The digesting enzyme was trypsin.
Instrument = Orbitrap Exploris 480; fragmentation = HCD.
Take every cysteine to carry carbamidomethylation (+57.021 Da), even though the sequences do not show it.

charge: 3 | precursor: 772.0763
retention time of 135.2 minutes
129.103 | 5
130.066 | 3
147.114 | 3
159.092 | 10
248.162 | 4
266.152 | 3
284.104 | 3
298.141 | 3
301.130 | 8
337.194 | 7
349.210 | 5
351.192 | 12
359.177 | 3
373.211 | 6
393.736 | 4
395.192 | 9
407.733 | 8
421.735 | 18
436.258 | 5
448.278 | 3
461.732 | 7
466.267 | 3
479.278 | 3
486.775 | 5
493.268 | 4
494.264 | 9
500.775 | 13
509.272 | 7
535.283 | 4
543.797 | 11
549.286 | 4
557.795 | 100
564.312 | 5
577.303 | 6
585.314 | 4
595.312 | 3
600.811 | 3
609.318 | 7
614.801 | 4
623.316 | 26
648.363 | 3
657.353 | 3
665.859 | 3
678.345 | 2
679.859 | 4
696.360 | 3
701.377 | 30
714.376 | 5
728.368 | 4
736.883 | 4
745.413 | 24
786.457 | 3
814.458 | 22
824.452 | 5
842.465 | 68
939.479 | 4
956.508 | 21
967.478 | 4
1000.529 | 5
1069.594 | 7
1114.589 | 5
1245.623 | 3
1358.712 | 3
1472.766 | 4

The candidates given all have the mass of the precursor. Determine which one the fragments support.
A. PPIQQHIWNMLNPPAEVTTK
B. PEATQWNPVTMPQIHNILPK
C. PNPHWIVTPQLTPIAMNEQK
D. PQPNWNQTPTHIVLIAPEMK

A fits best. Compare the matched b and y ions: 27 for A, 2 for B, 1 for C and 1 for D.

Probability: 90%
Explained peaks:
- y1-H2O, 129.103
- y1, 147.114
- immonium W, 159.092
- y2, 248.162
- int PPA, 266.152
- int PAE, 298.141
- int WN, 301.130
- y3, 349.210
- b6++, 351.192
- int NML, 359.177
- y7++, 373.211
- int PPAE, 395.192
- b7++, 407.733
- y8++, 421.735
- b4, 436.258
- y4, 448.278
- int PPAEV, 494.264
- b8++, 500.775
- b9-NH3++, 549.286
- b9++, 557.795
- b5, 564.312
- int PPAEVT, 595.312
- b10-NH3++, 614.801
- b10++, 623.316
- y6, 648.363
- b11++, 679.859
- b6, 701.377
- b12-NH3++, 728.368
- b12++, 736.883
- y7, 745.413
- b7, 814.458
- y8-H2O, 824.452
- y8, 842.465
- y9-NH3, 939.479
- y9, 956.508
- b8, 1000.529
- y10, 1069.594
- b9, 1114.589
- b10, 1245.623
- b11, 1358.712
- b12, 1472.766